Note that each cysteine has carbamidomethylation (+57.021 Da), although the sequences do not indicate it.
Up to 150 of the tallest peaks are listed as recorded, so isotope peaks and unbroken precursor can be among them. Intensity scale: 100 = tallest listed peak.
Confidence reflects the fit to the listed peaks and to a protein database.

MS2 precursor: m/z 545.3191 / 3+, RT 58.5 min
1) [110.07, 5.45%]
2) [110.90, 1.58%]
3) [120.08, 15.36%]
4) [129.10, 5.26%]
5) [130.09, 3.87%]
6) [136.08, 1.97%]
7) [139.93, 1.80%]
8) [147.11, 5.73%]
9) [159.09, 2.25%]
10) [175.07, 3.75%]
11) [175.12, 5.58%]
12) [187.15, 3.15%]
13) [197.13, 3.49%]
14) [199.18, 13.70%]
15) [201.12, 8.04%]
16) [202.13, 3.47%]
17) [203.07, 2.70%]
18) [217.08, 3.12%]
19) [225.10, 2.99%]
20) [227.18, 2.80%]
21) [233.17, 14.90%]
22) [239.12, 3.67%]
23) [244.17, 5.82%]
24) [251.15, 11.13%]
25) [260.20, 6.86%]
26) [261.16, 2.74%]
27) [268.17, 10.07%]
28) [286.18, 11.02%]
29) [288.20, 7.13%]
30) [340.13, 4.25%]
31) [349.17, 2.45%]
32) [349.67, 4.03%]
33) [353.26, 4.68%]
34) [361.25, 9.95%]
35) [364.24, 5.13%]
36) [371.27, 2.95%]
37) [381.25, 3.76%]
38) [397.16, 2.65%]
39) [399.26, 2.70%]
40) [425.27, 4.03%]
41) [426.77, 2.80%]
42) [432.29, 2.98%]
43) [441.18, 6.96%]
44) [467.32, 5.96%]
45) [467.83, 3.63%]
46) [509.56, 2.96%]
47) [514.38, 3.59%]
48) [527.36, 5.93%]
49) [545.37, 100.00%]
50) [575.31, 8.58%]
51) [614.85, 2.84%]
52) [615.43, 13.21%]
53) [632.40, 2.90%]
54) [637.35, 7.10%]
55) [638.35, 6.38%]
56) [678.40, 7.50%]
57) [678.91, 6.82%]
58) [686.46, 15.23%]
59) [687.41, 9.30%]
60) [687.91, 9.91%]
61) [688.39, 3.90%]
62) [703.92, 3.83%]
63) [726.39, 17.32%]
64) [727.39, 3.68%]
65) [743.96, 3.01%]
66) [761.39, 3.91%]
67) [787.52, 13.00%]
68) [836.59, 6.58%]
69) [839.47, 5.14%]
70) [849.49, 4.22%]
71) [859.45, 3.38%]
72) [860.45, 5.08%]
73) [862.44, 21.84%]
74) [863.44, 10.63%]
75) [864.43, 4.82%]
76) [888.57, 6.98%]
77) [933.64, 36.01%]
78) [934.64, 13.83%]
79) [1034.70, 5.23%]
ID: FIDSHTPPLRPILK (confidence 0.90)
Formula: C77H124N20O19 | Monoisotopic mass: 1632.9352 Da | Matched intensity: 30% | Cleavages seen: 8 of 13 | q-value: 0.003 | Protein match: Equilibrative nucleoside transporter 3 (SLC29A3, Q9BZD2) | Protein positions: 290-303 | Precursor neutral mass: 1632.935 Da | Order not fixed by the main ion series: D3-H5, P8-P11
Fragment annotation: 147.11 y1, 260.20 y2, 187.15 y3(2+), 836.59 y7, 933.64 y8, 467.32 y8(2+), 1034.70 y9, 687.41 y12(2+), 743.96 y13(2+), 261.16 b2, 129.10 y1-H2O, 130.09 y1-NH3, 678.40 y12-H2O(2+), 233.17 a2, 340.13 int(DSH), 441.18 int(DSHT), 110.07 Imm-H, 120.08 Imm-F, 467.83 y8(2+) isotope, 678.91 y12-H2O(2+) isotope, 687.91 y12(2+) isotope, 934.64 y8 isotope

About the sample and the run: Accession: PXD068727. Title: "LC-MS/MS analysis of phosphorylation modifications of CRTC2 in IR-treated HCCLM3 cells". Organism of origin: Homo sapiens. The proteins underwent trypsin digestion. For these measurements the instrument was Orbitrap Eclipse and fragmentation was done by HCD.